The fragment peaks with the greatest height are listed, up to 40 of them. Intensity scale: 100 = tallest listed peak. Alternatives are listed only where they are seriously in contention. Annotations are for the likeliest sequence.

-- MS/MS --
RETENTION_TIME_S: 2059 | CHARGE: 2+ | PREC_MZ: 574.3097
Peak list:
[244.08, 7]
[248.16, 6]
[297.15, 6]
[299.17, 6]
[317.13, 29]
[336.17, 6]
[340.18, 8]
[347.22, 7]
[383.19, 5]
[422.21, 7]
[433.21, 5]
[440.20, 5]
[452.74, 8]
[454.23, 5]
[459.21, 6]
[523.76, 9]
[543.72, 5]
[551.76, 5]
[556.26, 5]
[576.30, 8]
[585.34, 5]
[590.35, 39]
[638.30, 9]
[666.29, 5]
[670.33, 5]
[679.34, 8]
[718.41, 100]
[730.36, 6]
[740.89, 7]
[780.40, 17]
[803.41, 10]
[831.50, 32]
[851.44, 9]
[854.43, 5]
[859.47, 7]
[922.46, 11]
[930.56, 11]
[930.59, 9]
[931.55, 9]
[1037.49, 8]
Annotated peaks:
y2 248.16
internal IGAG 299.17
b3 317.13
y3 347.22
y6 590.35
y8 718.41
y9 831.50
y10 930.56
Possible sequences:
* GC[+57.0215]VIGAGSVVTK	almost certain, 99%
Mods: carbamidomethylation on C2
Elemental formula: C48H86N14O16S
Calculated monoisotopic mass: 1146.6067 Da
Mass error: -1.6 ppm
Intensity explained: 50%
Bonds covered: 6 of 11
Precursor neutral mass: 1146.605 Da

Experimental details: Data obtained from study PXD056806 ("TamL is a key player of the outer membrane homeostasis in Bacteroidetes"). The sample under study is from Flavobacterium johnsoniae. Sample details: medium: CYE medium. Enzyme: trypsin. Instrument of acquisition: timsTOF Pro.